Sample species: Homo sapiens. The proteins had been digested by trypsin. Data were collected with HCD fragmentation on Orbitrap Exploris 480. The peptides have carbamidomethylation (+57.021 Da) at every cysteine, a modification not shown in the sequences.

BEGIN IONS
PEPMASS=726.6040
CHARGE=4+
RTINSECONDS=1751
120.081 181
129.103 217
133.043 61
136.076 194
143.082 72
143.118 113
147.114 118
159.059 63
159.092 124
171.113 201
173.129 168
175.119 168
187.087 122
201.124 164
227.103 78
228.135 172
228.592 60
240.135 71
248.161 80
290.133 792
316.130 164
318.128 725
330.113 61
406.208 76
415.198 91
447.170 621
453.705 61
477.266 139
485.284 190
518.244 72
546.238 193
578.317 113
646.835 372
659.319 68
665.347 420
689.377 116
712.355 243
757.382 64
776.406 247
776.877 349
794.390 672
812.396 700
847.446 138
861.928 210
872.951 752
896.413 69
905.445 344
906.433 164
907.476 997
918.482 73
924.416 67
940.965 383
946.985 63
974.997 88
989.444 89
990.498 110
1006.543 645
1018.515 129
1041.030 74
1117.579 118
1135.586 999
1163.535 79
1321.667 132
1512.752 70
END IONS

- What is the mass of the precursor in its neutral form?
  Taking the proton mass 1.00728 off the m/z and then multiplying by 4 gives 2902.387 Da.

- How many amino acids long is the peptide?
  It has 25 residues.

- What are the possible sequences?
  VALSECYTVASVAEMPQNYRPHPQR 99%

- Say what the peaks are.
  175.12 -> y_1, 646.84 -> y_10++, 712.36 -> y_11++, 776.88 -> y_12++, 812.40 -> y_13++, 861.93 -> y_14++, 905.45 -> y_15++, 940.97 -> y_16++, 990.50 -> y_17++, 1041.03 -> y_18++, 171.11 -> b_2, 924.42 -> b_8, 1163.54 -> b_11-H2O, 143.12 -> a_2, 133.04 -> imm(C(cam)), 136.08 -> imm(Y)